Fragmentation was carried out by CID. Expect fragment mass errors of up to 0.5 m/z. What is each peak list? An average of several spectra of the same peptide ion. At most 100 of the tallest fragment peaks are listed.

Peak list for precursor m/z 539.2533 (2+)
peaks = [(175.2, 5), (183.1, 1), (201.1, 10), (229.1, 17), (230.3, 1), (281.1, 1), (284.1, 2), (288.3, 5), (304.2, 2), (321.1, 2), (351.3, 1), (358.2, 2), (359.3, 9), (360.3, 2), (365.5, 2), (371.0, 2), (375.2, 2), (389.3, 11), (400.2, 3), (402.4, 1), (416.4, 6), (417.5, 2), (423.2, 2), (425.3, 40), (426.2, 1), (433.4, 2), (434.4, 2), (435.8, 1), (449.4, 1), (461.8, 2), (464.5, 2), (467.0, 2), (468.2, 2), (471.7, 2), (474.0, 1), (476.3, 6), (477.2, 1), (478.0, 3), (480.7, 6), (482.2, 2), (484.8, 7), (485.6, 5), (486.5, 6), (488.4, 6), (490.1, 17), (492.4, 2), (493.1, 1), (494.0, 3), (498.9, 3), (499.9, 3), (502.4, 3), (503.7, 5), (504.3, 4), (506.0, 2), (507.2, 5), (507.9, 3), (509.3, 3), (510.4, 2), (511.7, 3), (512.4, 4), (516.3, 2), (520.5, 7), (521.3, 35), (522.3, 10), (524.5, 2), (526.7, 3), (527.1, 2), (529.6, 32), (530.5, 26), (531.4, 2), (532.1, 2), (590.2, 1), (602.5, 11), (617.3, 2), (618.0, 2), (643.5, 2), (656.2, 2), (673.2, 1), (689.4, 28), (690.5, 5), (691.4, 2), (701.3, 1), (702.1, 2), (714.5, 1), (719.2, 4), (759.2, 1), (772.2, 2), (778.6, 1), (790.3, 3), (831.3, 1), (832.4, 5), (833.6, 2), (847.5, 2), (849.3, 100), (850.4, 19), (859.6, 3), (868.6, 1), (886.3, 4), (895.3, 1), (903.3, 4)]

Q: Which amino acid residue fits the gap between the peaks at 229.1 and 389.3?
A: Gap of 160.2 observed, consistent with residue mass 160.0 for cysteine (C) with carbamidomethylation.

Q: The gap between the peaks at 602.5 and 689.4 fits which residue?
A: The separation is 86.9, consistent with serine (S) at residue mass 87.0.

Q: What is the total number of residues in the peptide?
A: Residues: 9.

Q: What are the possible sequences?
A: VEC[+57.0215]SNEALR (prob. 0.99)

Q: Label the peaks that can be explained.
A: y1 = 175.2, a2 = 201.1, b2 = 229.1, y2 = 288.3, y3 = 359.3, y3 M+1 = 360.3, b3 = 389.3, y7^2 = 425.3, b4 = 476.3, b4 M+1 = 477.2, y4 = 488.4, y8^2 = 490.1, y5 = 602.5, y6 = 689.4, y6 M+1 = 690.5, b7 = 790.3, y7-17 = 832.4, y7-17 M+1 = 833.6, y7 = 849.3, y7 M+1 = 850.4

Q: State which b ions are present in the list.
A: b2, b3, b4 and b7.

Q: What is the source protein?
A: Endoribonuclease ysh1 (ysh1, O13794), residues 669 to 677.